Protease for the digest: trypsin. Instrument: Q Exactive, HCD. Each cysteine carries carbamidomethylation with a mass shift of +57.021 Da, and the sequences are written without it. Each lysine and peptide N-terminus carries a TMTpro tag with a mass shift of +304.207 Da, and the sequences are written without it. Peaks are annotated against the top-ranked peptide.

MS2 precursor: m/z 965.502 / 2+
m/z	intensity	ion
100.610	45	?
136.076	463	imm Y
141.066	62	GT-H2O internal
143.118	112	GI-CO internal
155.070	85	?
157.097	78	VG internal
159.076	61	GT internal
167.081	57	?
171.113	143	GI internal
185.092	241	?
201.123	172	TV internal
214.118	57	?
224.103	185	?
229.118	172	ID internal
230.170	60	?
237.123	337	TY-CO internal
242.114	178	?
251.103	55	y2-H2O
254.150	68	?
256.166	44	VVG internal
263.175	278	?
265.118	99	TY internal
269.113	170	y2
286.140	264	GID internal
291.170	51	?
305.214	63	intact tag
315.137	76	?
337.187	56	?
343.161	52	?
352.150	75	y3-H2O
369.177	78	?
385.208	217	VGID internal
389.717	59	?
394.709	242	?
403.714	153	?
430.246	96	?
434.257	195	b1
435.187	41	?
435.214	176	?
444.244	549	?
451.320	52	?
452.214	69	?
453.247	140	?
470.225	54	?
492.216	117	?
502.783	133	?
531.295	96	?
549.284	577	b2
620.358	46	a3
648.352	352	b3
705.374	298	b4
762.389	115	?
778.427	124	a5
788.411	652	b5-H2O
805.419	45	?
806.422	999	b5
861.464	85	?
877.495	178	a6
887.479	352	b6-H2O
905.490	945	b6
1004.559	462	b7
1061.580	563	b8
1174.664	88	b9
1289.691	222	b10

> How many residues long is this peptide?
The peptide is 16 residues long.

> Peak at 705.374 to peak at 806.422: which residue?
Gap 101.048: threonine (T), residue mass 101.048.

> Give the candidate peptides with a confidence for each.
EDVGTVVGIDLGTTYS
Reliability: 0.99